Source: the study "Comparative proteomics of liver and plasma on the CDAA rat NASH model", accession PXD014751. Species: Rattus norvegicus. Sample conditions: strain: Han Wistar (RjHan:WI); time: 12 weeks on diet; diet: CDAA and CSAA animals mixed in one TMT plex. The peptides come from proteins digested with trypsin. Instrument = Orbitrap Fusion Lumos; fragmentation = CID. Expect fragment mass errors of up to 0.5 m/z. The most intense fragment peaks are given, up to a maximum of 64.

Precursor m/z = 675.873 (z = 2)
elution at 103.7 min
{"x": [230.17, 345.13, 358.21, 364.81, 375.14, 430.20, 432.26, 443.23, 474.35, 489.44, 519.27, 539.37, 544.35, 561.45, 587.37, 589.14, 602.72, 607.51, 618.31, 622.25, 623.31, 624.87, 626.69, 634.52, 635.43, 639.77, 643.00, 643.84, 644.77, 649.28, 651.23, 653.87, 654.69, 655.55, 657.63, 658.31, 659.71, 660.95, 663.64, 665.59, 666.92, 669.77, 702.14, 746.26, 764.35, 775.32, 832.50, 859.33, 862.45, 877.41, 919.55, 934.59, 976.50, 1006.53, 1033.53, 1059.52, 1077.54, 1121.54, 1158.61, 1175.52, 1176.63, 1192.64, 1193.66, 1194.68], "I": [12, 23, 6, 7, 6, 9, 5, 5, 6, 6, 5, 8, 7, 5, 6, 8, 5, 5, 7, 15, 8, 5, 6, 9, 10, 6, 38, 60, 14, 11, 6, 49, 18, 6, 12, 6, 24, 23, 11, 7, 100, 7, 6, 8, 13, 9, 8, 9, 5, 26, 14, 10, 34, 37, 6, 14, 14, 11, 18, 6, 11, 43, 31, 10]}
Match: [TMT6plex]-DSSGTSLVTVR [very high]
Mods: a TMT 6/10/11-plex tag on the N-terminus
Formula: C53[13C]4H100N15[15N]O21
Calculated mass: 1349.7353 Da
Cleavages seen: 9 of 10
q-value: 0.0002
Protein: Flavin-containing monooxygenase 5 (Fmo5, Q8K4C0)
Organism: Rattus norvegicus
Order taken from the database: T5-S6
Peaks accounted for: 375.14: y3, 474.35: y4, 587.37: y5, 775.32: y7, 832.50: y8, 919.55: y9, 1006.53: y10, 345.13: b1, 432.26: b2, 519.27: b3, 764.35: b6, 877.41: b7, 976.50: b8, 1077.54: b9, 1176.63: b10, 358.21: y3-NH3, 746.26: b6-H2O, 859.33: b7-H2O, 1059.52: b9-H2O, 1158.61: b10-H2O, 649.28: a5, 666.92: precursor-H2O 2+